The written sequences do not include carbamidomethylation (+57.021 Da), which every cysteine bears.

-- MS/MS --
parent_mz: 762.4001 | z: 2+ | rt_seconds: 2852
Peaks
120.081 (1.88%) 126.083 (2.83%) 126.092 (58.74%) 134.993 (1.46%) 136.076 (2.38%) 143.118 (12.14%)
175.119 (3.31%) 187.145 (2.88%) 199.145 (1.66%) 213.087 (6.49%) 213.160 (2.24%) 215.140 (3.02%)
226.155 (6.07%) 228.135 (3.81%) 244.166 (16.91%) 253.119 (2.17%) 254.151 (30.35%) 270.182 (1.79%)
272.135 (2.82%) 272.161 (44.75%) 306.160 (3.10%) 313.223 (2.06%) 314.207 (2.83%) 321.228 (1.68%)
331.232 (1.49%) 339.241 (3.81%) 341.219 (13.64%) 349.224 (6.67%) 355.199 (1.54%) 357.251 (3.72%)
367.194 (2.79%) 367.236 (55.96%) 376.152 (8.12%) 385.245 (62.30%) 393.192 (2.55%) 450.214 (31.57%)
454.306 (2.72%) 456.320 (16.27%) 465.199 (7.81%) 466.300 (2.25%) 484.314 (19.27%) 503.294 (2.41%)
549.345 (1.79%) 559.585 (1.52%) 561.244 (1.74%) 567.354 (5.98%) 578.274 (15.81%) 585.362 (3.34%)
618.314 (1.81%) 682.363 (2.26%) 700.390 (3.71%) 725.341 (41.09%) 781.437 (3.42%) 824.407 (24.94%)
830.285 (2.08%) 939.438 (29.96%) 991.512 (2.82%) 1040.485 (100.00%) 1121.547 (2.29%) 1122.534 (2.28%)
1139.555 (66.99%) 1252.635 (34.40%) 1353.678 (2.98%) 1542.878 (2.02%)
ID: (ac)-KTIVTDVFQGSMR
Match confidence: 80%
Next best: K(ac)TIVTDVFQGSMR - 20%
Too few site-determining ions to place the modification firmly.
Observed mass: 1522.786 Da
Annotation for the first candidate:
175.119	y(1)+
306.160	y(2)+
393.192	y(3)+
450.214	y(4)+
578.274	y(5)+
725.341	y(6)+
824.407	y(7)+
939.438	y(8)+
1040.485	y(9)+
1139.555	y(10)+
1252.635	y(11)+
1353.678	y(12)+
272.161	b(2)+
385.245	b(3)+
484.314	b(4)+
585.362	b(5)+
700.390	b(6)+
561.244	y(5)-NH3+
1121.547	y(10)-H2O+
1122.534	y(10)-NH3+
618.314	y(11)-NH3++
254.151	b(2)-H2O+
367.236	b(3)-H2O+
466.300	b(4)-H2O+
567.354	b(5)-H2O+
143.118	a(1)+
244.166	a(2)+
357.251	a(3)+
456.320	a(4)+
187.145	int TI-CO
213.160	int IV
215.140	int TI
314.207	int TIV
120.081	immonium F

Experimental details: Sample source (organism): Homo sapiens. Proteins were proteolysed with trypsin. Precursors were fragmented using HCD.